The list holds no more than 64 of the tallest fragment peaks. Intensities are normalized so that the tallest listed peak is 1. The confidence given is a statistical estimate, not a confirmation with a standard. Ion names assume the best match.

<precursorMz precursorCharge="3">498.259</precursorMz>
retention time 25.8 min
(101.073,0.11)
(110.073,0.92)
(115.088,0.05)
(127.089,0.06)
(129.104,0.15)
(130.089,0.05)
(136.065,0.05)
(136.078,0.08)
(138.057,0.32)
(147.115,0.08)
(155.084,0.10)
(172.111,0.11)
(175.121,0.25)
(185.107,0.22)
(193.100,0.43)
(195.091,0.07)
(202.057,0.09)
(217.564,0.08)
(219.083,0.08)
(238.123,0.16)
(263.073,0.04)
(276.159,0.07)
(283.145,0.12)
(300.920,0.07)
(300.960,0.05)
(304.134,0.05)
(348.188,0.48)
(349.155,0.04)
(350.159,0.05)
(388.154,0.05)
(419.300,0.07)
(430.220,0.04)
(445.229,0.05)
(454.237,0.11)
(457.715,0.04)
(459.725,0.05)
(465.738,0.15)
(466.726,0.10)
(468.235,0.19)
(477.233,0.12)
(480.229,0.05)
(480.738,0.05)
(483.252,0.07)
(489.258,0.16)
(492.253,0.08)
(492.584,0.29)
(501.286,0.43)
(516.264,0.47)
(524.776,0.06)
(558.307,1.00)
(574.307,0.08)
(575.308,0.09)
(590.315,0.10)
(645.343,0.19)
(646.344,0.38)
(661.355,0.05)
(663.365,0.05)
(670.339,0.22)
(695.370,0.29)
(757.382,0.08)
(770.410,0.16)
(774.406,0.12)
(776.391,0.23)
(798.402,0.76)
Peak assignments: y1 +R at 175.12; y4 +PTQ at 501.29; y5 +G at 558.31; y6 +H at 695.37; y6²⁺ at 348.19; y9²⁺ +PGQ at 489.26; y10²⁺ +A at 524.78; b1 +(fo)-R at 185.11; b3 +PY at 445.23; b4 +A at 516.26; b6 +PG at 670.34; b7 +Q at 798.40; b8²⁺ +H at 468.24; b8-NH3²⁺ at 459.73; a7 at 770.41; parent-H2O³⁺ at 492.25; parent-NH3³⁺ at 492.58; int PG-CO at 127.09; int PG at 155.08; int HG at 195.09; int PGQ at 283.15; Imm-Q at 101.07; Imm-H at 110.07; Imm-Y at 136.08
Hits: {"(fo)-RPYAPGQHGPTQR": "80%"}
Precursor neutral mass: 1491.755 Da

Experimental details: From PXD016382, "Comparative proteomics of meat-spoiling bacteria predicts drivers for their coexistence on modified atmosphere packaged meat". Sample conditions: material: bacterial cells; medium: meat simulation medium; time: exponential growth phase. Proteins were digested with trypsin. The instrument in this experiment was Q Exactive HF-X; ions were fragmented by HCD.